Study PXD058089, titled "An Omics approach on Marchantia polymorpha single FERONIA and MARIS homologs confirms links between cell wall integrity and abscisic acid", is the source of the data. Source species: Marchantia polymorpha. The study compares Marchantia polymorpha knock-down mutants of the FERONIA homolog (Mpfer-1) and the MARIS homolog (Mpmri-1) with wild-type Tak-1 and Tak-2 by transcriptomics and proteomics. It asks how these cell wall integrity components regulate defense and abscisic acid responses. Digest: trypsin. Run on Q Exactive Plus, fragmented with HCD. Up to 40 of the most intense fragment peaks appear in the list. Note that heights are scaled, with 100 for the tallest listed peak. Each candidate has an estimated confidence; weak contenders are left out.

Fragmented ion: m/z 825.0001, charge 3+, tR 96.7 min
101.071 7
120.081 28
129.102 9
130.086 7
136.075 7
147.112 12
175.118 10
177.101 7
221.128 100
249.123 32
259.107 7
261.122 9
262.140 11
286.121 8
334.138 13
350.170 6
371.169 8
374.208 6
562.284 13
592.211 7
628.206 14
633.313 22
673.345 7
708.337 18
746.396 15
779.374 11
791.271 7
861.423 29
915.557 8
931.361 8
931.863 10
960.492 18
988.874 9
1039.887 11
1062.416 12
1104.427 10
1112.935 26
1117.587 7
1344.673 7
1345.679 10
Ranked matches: {"TFTFDNMMNDYYIAPAFMDK + a calcium ion in place of two protons (+37.947 Da) (site open)": 0.40}
Measured neutral mass: 2471.978 Da
Fragment assignments:
  147.112 y1
  262.140 y2
  708.337 y6
  779.374 y7
  931.361 y15(2+)
  988.874 y16(2+)
  1062.416 y17(2+)
  1112.935 y18(2+)
  249.123 b2
  350.170 b3
  129.102 y1-H2O
  130.086 y1-NH3
  1104.427 y18-NH3(2+)
  221.128 a2
  120.081 Imm-F
  136.075 Imm-Y
  931.863 y15(2+) 13C